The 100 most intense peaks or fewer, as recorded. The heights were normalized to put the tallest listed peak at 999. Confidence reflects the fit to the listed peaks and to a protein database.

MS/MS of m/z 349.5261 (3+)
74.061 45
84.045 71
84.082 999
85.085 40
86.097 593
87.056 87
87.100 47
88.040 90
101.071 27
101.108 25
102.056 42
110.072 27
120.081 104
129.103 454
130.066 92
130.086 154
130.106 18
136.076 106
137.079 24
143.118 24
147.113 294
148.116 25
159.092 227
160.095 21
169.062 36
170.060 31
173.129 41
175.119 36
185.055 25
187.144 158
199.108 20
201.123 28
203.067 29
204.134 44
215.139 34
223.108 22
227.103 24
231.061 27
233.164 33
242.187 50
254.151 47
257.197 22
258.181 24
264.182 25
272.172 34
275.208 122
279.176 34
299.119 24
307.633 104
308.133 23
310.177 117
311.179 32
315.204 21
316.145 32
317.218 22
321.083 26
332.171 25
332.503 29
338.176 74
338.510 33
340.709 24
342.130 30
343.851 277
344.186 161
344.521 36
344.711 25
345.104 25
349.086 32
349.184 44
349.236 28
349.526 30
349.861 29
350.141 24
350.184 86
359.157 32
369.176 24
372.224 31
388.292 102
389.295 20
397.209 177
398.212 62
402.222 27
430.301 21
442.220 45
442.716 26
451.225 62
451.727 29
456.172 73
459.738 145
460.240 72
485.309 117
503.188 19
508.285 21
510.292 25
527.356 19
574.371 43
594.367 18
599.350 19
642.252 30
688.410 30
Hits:
#1 KDDNWLKK | 0.99
Chemical formula: C47H75N13O14; Calculated mass: 1045.5556 Da; Cleavages seen: 7 of 7; Source protein: ATP-dependent RNA helicase MAK5 (MAK5, P38112); Position in protein: 660-667; Measured neutral mass: 1045.556 Da; Order not shown by the fragments: none
Labelled peaks:
y1: 147.113
y1^2: 74.061
y2: 275.208
y3: 388.292
y4: 574.371
y5: 688.410
y5^2: 344.711
y6^2: 402.222
y7^2: 459.738
b3: 359.157
y1-H2O: 129.103
y1-NH3: 130.086
y2-H2O: 257.197
y2-NH3: 258.181
y4-NH3^2: 279.176
y7-NH3^2: 451.225
b2-NH3: 227.103
b3-NH3: 342.130
b4-NH3: 456.172
b5-NH3: 642.252
b7-NH3^2: 442.220
a1: 101.108
prec-NH3^3: 343.851
prec^3: 349.526
DDN internal: 345.104
imm(K-NH3): 84.082
imm(L/I): 86.097
imm(N): 87.056
imm(D): 88.040
imm(W): 159.092
imm(K-NH3) iso1: 85.085
imm(L/I) iso1: 87.100
y1-H2O iso1: 130.106
y1 iso1: 148.116
imm(W) iso1: 160.095
prec-NH3^3 iso1: 344.186
prec-NH3^3 iso2: 344.521
prec^3 iso1: 349.861
y3 iso1: 389.295
y7-NH3^2 iso1: 451.727
y7^2 iso1: 460.240

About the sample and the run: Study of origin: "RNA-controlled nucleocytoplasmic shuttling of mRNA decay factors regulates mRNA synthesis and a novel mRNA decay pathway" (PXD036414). Sample: Saccharomyces cerevisiae. Enzymatic digestion was performed using trypsin. Acquired on Q Exactive with HCD.